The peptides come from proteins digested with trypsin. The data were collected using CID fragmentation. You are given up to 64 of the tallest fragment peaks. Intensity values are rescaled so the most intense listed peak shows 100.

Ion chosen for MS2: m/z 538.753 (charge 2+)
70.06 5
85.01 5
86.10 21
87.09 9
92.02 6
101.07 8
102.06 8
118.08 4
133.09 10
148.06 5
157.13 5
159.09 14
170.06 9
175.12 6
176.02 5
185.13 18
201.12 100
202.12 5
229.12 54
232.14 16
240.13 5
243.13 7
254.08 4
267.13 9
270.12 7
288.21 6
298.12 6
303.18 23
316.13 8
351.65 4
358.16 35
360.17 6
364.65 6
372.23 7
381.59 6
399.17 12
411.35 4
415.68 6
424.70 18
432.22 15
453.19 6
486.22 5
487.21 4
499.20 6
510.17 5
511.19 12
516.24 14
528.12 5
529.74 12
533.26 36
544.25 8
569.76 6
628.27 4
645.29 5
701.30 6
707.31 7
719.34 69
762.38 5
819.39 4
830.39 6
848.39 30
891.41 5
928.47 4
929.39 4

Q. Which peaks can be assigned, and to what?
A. immonium L/I = 86.10, immonium W = 159.09, y1 = 175.12, a2 = 201.12, b2 = 229.12, y2 = 232.14, y3 = 303.18, int EW = 316.13, b3 = 358.16, y7++ = 424.70, y4 = 432.22, y5-NH3 = 516.24, precursor-H2O++ = 529.74, y5 = 533.26, b4 = 544.25, b5 = 645.29, y6 = 719.34, y7-H2O = 830.39, y7 = 848.39

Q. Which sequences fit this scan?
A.
1. DLEWTEAGR: 99%

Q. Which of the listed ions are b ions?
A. b2, b3, b4 and b5.

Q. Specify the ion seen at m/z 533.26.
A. Ion: y5. m/z: 533.26. Corresponds to the last 5 residues (TEAGR), charge 1+.